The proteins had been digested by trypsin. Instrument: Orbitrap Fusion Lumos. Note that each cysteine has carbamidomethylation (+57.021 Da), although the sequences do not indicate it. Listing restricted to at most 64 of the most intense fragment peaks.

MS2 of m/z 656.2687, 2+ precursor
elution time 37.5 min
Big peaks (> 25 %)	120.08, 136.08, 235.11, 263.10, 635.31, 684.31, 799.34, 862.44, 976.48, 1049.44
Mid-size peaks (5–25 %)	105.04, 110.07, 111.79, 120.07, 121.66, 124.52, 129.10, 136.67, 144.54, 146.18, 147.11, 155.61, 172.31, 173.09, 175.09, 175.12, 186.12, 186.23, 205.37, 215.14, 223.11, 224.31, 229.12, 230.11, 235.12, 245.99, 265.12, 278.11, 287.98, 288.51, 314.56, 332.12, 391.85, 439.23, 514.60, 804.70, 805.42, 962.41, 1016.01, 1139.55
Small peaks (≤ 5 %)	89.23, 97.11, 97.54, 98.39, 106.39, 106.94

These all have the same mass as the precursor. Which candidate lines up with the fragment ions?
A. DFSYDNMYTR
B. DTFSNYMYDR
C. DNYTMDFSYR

A
The b and y ion matches total 7 for A, 1 for B and 1 for C.

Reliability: 99%
Fragment annotation: 175.12 -> y1; 439.23 -> y3; 684.31 -> y5; 799.34 -> y6; 962.41 -> y7; 1049.44 -> y8; 263.10 -> b2; 332.12 -> b3-H2O; 235.11 -> a2; 265.12 -> YT internal; 120.08 -> Imm-F; 136.08 -> Imm-Y